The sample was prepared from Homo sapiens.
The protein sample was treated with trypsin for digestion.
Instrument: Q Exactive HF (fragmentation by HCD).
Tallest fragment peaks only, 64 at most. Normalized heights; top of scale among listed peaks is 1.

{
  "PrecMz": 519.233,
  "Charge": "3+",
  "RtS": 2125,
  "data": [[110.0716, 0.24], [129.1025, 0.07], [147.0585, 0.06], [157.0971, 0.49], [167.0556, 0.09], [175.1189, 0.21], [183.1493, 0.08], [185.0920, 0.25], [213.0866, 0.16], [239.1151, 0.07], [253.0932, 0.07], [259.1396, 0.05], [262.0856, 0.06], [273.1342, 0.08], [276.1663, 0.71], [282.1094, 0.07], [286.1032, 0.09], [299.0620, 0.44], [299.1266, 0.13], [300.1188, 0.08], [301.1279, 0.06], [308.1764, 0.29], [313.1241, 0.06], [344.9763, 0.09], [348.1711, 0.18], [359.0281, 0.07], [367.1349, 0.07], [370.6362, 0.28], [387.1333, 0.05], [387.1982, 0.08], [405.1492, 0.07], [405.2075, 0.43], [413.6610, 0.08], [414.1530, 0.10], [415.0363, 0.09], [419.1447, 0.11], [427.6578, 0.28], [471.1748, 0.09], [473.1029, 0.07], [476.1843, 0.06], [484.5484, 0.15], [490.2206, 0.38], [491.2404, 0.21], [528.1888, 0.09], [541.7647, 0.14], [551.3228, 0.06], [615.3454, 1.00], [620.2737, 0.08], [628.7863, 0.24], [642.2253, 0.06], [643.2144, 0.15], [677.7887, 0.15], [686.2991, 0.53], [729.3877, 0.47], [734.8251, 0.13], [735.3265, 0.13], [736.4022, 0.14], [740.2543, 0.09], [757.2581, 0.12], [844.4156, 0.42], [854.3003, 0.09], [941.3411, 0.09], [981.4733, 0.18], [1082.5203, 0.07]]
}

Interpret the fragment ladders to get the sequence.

Precursor neutral mass is 1554.677 Da (m/z 519.233, charge state 3+).

Reading from the C-terminal end, the y series starts at water plus a proton (19.018):
y1 175.1189: +156.1011 = R
y2 276.1663: +101.0474 = T
y3 405.2075: +129.0412 = E
y5 615.3454: +210.1379 = a gap (could be L/I + P, in either order)
y6 729.3877: +114.0423 = N
y7 844.4156: +115.0279 = D
y8 981.4733: +137.0577 = H
y9 1082.5203: +101.0470 = T
Delta (MH+ - last y): 473.16 = an unread stretch

The b ladder begins at 1.007 (a proton) and is read from the N-terminus:
b2 185.0920: +184.0847 = a gap (could be P + S, in either order)
b3 300.1188: +115.0268 = D
b? 941.3411: +641.2223 = an unread stretch

b 300.1188 plus y 1082.5203 differs from the neutral mass plus two protons by 174.05 = C(+71.04)

Putting the steps together: <gap 184.0847>DC[Propionamide]THDN<gap 210.1379>ETR. This is not a full sequence.

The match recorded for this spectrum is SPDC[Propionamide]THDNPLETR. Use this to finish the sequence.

SP weighs 184.085, for the gap of 184.0847.
PL weighs 210.137, for the gap of 210.1379.
The peptide's calculated mass is 1554.673 Da.

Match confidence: 99%
Peak identities: 110.0716 is imm(H); 157.0971 is a2; 175.1189 is y1; 185.0920 is b2; 213.0866 is internal-PD; 239.1151 is internal-TH; 253.0932 is internal-HD; 259.1396 is y2-NH3; 276.1663 is y2; 282.1094 is b3-H2O; 300.1188 is b3; 308.1764 is y5²⁺; 367.1349 is internal-HDN; 387.1333 is internal-PDC[Propionamide]; 387.1982 is y3-H2O; 405.1492 is b7-H2O²⁺; 405.2075 is y3; 414.1530 is b7²⁺; 471.1748 is b8²⁺; 490.2206 is y12³⁺; 491.2404 is y8²⁺; 528.1888 is internal-DC[Propionamide]TH; 541.7647 is y9²⁺; 615.3454 is y5; 620.2737 is y10-NH3²⁺; 628.7863 is y10²⁺; 677.7887 is y11-NH3²⁺; 686.2991 is y11²⁺; 729.3877 is y6; 734.8251 is y12²⁺; 735.3265 is y12²⁺ M+1; 844.4156 is y7; 941.3411 is b8; 981.4733 is y8; 1082.5203 is y9